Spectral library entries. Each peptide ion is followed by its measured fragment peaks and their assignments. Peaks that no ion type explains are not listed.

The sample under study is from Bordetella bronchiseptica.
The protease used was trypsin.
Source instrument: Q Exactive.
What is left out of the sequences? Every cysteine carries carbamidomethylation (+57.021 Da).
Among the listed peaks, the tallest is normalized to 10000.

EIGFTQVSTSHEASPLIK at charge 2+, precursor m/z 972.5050
101.071,1633 "immonium Q"
110.072,4407 "immonium H"
120.081,10000 "immonium F"
129.102,4719 "y1-H2O+"
130.086,2476 "y1-NH3+"
147.113,3174 "y1+"
177.102,2202 "int(GF-CO)"
183.150,1227 "int(PL-CO)"
205.097,1665 "int(GF)"
211.144,2306 "int(PL)"
215.139,7349 "a2+"
225.123,2876 "b2-H2O+"
228.134,1031 "int(QV)"
230.113,2554 "int(TQ)"
243.134,1647 "b2+"
260.196,3787 "y2+"
282.145,1548 "b3-H2O+"
288.135,2209 "int(GFT-H2O)"
300.155,2517 "b3+"
306.146,2018 "int(GFT)"
419.228,1166 "int(IGFT)"
429.211,1261 "b4-H2O+"
470.334,6548 "y4+"
530.264,1738 "b5-H2O+"
557.366,1691 "y5+"
628.403,1613 "y6+"
658.313,1046 "b6-H2O+"
757.446,1193 "y7+"
894.504,1272 "y8+"
981.530,1300 "y9+"
1082.573,2188 "y10+"
1169.612,7686 "y11+"
1268.693,2952 "y12+"
1396.741,1476 "y13+"
1497.777,1497 "y14+"
Conf.: 99%